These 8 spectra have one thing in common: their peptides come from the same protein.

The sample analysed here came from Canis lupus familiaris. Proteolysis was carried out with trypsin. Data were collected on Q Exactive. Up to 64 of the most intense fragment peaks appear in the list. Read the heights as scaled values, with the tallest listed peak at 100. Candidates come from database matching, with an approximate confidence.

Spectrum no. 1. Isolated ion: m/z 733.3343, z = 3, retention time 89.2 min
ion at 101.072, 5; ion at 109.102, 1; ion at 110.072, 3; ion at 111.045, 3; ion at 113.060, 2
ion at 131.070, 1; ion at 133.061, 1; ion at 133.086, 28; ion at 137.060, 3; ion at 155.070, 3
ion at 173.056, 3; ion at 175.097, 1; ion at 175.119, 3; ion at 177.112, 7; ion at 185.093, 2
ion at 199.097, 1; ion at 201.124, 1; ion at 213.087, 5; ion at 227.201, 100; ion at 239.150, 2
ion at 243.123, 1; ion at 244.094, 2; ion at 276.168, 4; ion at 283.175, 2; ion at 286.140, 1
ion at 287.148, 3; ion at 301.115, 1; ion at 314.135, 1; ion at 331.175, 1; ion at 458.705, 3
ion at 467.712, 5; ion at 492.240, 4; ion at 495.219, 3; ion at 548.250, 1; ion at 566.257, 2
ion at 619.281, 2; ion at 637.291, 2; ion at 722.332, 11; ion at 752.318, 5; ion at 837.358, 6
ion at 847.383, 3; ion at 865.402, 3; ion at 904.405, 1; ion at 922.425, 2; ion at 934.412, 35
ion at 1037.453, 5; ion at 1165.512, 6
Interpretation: EEVHAADLGDQVPDTESETR - very strong
Labelled peaks: 175.119 y1 +R, 276.168 y2 +T, 492.240 y4 +SE, 722.332 y6 +TE, 837.358 y7 +D, 934.412 y8 +P, 467.712 y8^2, 495.219 b4, 566.257 b5 +A, 637.291 b6 +A, 752.318 b7 +D, 865.402 b8 +L, 922.425 b9 +G, 1037.453 b10 +D, 1165.512 b11 +Q, 458.705 y8-H2O^2, 548.250 b5-H2O, 619.281 b6-H2O, 286.140 int(DLG), 301.115 int(GDQ), 314.135 int(PDT), 101.072 immonium Q, 110.072 immonium H

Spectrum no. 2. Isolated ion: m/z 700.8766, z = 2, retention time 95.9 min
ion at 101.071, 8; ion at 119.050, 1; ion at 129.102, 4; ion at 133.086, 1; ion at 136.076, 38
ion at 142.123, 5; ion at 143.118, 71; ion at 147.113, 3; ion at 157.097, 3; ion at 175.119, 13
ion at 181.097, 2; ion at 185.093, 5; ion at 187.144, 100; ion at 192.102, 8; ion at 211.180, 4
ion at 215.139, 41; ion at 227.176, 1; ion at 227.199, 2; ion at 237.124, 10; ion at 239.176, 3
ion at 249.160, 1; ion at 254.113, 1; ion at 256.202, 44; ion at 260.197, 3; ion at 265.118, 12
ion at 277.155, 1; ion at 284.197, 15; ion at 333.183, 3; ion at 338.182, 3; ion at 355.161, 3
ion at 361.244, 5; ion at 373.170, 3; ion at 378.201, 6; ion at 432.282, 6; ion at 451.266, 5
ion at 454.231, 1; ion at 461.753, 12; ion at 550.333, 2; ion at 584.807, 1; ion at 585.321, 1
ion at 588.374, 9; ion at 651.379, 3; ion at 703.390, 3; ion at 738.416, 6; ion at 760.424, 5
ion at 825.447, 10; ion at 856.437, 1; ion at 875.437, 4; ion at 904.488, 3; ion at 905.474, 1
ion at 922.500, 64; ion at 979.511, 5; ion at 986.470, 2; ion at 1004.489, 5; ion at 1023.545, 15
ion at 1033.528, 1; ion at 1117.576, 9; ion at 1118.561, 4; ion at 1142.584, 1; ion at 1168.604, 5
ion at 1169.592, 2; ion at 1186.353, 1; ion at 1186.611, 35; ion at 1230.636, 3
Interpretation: TIYTPSSTVLYR - very strong
Labelled peaks: 175.119 y1 +R, 338.182 y2 +Y, 451.266 y3 +L, 550.333 y4 +V, 651.379 y5 +T, 738.416 y6 +S, 825.447 y7 +S, 922.500 y8 +P, 461.753 y8^2, 1023.545 y9 +T, 1186.611 y10 +Y, 215.139 b2 +TI, 378.201 b3 +Y, 904.488 y8-H2O, 905.474 y8-NH3, 1168.604 y10-H2O, 1169.592 y10-NH3, 584.807 y10-H2O^2, 187.144 a2, 157.097 int(PS-CO), 185.093 int(PS), 237.124 int(YT-CO), 249.160 int(IY-CO), 265.118 int(YT), 277.155 int(IY), 373.170 int(TPSS), 585.321 int(PSSTVL), 136.076 immonium Y

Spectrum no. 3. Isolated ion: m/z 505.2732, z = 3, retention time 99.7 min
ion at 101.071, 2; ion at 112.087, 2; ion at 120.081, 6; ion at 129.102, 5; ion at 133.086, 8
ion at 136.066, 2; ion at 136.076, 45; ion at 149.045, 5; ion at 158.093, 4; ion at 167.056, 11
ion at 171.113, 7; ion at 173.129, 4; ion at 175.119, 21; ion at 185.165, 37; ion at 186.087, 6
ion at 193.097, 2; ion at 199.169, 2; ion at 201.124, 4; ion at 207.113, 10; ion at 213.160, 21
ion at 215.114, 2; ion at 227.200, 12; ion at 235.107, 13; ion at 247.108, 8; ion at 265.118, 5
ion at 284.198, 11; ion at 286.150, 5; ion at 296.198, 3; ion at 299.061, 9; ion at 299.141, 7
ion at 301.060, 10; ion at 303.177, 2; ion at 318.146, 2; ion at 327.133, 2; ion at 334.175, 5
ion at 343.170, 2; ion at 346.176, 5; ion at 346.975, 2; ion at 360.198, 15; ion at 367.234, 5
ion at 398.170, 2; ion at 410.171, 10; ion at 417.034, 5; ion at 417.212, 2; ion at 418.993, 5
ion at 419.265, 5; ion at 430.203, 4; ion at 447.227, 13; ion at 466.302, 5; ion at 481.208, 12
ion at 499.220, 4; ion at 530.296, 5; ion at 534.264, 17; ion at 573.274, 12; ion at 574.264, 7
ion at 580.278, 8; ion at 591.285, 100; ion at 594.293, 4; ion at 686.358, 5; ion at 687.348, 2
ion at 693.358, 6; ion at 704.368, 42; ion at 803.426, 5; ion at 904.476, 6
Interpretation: LVAYYTVIGSSGQR - very strong
Labelled peaks: 175.119 y1 +R, 303.177 y2 +Q, 360.198 y3 +G, 447.227 y4 +S, 534.264 y5 +S, 591.285 y6 +G, 704.368 y7 +I, 803.426 y8 +V, 904.476 y9 +T, 213.160 b2 +LV, 284.198 b3 +A, 158.093 y1-NH3, 286.150 y2-NH3, 343.170 y3-NH3, 430.203 y4-NH3, 215.114 y4-H2O^2, 573.274 y6-H2O, 574.264 y6-NH3, 686.358 y7-H2O, 687.348 y7-NH3, 693.358 b6-H2O, 185.165 a2, 171.113 int(VA), 173.129 int(TV-CO), 186.087 int(GQ), 201.124 int(TV), 207.113 int(AY-CO), 235.107 int(AY), 247.108 int(YT-H2O), 265.118 int(YT), 299.141 int(YY-CO), 327.133 int(YY), 334.175 int(VAY), 398.170 int(AYY), 499.220 int(AYYT), 101.071 immonium Q, 112.087 immonium R-NH3, 136.076 immonium Y

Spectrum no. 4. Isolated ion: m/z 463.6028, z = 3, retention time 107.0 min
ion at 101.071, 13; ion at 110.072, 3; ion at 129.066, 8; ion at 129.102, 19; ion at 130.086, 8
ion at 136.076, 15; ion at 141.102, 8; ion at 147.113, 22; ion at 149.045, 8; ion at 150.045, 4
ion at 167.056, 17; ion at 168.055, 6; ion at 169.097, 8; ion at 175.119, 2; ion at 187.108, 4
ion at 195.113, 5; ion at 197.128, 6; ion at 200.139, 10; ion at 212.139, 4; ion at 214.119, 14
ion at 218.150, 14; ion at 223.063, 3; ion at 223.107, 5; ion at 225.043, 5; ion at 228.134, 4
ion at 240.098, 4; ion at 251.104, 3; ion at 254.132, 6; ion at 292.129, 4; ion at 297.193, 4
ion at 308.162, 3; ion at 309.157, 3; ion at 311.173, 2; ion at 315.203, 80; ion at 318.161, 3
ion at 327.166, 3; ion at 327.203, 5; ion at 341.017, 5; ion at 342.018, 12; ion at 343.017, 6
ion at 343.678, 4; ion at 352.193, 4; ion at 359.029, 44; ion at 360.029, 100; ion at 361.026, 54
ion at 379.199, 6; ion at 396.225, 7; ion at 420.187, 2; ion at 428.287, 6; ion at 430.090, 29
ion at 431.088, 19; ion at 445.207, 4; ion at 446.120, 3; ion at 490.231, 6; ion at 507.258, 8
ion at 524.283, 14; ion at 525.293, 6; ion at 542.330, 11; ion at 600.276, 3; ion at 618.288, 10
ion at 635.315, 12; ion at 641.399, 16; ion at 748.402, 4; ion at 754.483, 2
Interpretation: KSYQQIVNIPAK - very strong
Labelled peaks: 147.113 y1 +K, 218.150 y2 +A, 315.203 y3 +P, 428.287 y4 +I, 542.330 y5 +N, 641.399 y6 +V, 754.483 y7 +I, 379.199 b3 +KSY, 507.258 b4 +Q, 254.132 b4^2, 635.315 b5 +Q, 318.161 b5^2, 748.402 b6 +I, 129.102 y1-H2O, 130.086 y1-NH3, 200.139 y2-H2O, 297.193 y3-H2O, 490.231 b4-NH3, 618.288 b5-NH3, 309.157 b5-H2O^2, 327.203 int(IVN), 396.225 int(NIPA), 420.187 int(YQQ), 101.071 immonium Q, 136.076 immonium Y

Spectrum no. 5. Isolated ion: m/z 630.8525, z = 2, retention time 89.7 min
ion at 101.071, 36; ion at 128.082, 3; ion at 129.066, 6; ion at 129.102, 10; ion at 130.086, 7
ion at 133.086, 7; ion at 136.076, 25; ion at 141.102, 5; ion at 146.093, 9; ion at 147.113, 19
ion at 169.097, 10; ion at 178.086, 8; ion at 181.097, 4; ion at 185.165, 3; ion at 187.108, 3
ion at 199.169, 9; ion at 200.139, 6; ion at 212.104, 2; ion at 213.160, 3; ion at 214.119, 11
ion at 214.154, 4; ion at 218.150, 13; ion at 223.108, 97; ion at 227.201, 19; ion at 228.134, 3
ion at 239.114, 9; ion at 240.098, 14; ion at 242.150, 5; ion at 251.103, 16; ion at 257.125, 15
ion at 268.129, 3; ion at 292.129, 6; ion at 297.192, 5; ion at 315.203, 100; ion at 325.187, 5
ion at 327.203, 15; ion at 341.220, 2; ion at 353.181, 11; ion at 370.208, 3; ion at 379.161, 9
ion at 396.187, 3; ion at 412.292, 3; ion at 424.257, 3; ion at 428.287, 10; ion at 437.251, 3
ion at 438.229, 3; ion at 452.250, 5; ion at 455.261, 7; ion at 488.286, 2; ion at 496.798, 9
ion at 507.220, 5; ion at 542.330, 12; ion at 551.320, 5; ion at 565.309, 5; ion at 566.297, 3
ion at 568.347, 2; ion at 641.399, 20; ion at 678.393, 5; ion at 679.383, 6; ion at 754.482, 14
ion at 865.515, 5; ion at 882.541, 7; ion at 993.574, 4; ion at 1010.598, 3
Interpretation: SYQQIVNIPAK - very strong
Labelled peaks: 147.113 y1 +K, 218.150 y2 +A, 315.203 y3 +P, 428.287 y4 +I, 542.330 y5 +N, 641.399 y6 +V, 754.482 y7 +I, 882.541 y8 +Q, 1010.598 y9 +Q, 251.103 b2 +SY, 379.161 b3 +Q, 507.220 b4 +Q, 129.102 y1-H2O, 130.086 y1-NH3, 200.139 y2-H2O, 297.192 y3-H2O, 865.515 y8-NH3, 993.574 y9-NH3, 223.108 a2, 141.102 int(PA-CO), 169.097 int(PA), 185.165 int(IV-CO), 213.160 int(IV), 214.119 int(VN), 214.154 int(QI-CO), 228.134 int(NI), 242.150 int(QI), 257.125 int(QQ), 292.129 int(YQ), 325.187 int(NIP), 327.203 int(IVN), 341.220 int(QIV), 370.208 int(QQI), 424.257 int(VNIP), 455.261 int(QIVN), 101.071 immonium Q, 136.076 immonium Y

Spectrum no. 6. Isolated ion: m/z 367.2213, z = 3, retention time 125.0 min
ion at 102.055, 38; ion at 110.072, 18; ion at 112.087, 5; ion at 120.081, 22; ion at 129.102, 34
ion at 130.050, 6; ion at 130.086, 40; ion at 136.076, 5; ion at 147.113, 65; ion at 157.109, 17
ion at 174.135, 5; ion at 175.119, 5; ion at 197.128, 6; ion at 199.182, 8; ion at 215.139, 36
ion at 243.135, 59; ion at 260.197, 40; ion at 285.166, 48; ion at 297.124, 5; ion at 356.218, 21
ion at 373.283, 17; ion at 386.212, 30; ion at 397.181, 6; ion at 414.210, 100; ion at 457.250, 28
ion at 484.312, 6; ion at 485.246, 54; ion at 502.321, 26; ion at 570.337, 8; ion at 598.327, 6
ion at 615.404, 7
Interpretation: RQEALELIK - very strong
Labelled peaks: 147.113 y1 +K, 260.197 y2 +I, 373.283 y3 +L, 502.321 y4 +E, 615.404 y5 +L, 285.166 b2 +RQ, 414.210 b3 +E, 485.246 b4 +A, 598.327 b5 +L, 129.102 y1-H2O, 130.086 y1-NH3, 484.312 y4-H2O, 397.181 b3-NH3, 386.212 a3, 457.250 a4, 570.337 a5, 215.139 int(LE-CO), 243.135 int(LE), 356.218 int(LEL), 102.055 immonium E, 112.087 immonium R-NH3

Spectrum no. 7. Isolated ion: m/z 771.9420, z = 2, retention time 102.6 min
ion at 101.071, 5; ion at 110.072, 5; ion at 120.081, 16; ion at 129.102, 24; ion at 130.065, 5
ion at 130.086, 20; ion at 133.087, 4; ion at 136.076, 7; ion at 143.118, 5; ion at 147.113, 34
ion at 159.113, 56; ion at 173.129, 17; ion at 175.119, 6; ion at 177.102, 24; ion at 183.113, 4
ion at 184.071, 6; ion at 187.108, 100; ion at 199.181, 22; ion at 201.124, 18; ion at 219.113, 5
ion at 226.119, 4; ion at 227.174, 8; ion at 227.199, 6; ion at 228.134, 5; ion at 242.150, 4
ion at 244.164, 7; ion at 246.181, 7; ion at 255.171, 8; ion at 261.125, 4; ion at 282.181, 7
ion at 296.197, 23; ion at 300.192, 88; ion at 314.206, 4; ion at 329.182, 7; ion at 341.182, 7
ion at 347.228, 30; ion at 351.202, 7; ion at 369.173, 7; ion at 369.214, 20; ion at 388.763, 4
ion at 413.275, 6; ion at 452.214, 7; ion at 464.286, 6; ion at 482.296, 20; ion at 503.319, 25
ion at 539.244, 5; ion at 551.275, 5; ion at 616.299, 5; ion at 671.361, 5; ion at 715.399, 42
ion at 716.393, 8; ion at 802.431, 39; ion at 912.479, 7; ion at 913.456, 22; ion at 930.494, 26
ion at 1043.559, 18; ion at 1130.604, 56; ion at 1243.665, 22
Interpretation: SVIISIQSPDGVTVK - very strong
Labelled peaks: 147.113 y1 +K, 246.181 y2 +V, 347.228 y3 +T, 503.319 y5 +GV, 715.399 y7 +PD, 802.431 y8 +S, 930.494 y9 +Q, 1130.604 y11 +SI, 187.108 b2 +SV, 300.192 b3 +I, 413.275 b4 +I, 129.102 y1-H2O, 130.086 y1-NH3, 912.479 y9-H2O, 913.456 y9-NH3, 282.181 b3-H2O, 482.296 b5-H2O, 159.113 a2, 173.129 int(IS-CO), 183.113 int(IS-H2O), 199.181 int(II-CO), 201.124 int(IS), 227.174 int(II), 242.150 int(IQ), 296.197 int(IIS-H2O), 314.206 int(IIS), 329.182 int(SIQ), 101.071 immonium Q

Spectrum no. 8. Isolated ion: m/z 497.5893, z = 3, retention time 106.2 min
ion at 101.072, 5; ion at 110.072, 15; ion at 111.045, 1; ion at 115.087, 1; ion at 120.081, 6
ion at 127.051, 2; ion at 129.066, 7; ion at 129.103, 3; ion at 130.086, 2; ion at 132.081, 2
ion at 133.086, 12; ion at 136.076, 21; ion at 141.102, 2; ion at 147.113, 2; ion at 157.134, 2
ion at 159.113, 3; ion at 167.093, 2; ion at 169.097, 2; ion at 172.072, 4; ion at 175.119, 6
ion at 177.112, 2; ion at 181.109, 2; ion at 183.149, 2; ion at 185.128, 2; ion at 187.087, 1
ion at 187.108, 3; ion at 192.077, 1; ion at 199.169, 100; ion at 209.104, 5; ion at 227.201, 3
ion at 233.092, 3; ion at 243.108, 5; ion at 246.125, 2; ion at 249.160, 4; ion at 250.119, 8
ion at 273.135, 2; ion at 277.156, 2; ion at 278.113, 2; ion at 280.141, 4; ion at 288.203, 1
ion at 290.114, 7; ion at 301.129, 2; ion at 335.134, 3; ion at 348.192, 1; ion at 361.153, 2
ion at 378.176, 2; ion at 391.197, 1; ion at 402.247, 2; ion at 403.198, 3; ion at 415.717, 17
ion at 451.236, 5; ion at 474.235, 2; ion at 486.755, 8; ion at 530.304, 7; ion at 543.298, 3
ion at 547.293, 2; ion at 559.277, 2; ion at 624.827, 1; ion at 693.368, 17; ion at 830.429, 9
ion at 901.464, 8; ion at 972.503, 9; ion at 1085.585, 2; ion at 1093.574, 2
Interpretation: AGNYLAAHYQNLR - very strong
Labelled peaks: 175.119 y1 +R, 288.203 y2 +L, 402.247 y3 +N, 530.304 y4 +Q, 693.368 y5 +Y, 830.429 y6 +H, 415.717 y6^2, 901.464 y7 +A, 451.236 y7^2, 972.503 y8 +A, 486.755 y8^2, 1085.585 y9 +L, 543.298 y9^2, 624.827 y10^2 +Y, 129.066 b2 +AG, 243.108 b3 +N, 101.072 a2, 157.134 int(LA-CO), 172.072 int(GN), 181.109 int(AH-CO), 185.128 int(LA), 209.104 int(AH), 249.160 int(YL-CO), 250.119 int(NY-CO), 273.135 int(HY-CO), 277.156 int(YL), 278.113 int(NY), 280.141 int(AAH), 301.129 int(HY), 335.134 int(GNY), 348.192 int(YLA), 391.197 int(NYL), 110.072 immonium H, 136.076 immonium Y

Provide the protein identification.
Complement C3 (C3, A0A8C0NYP3).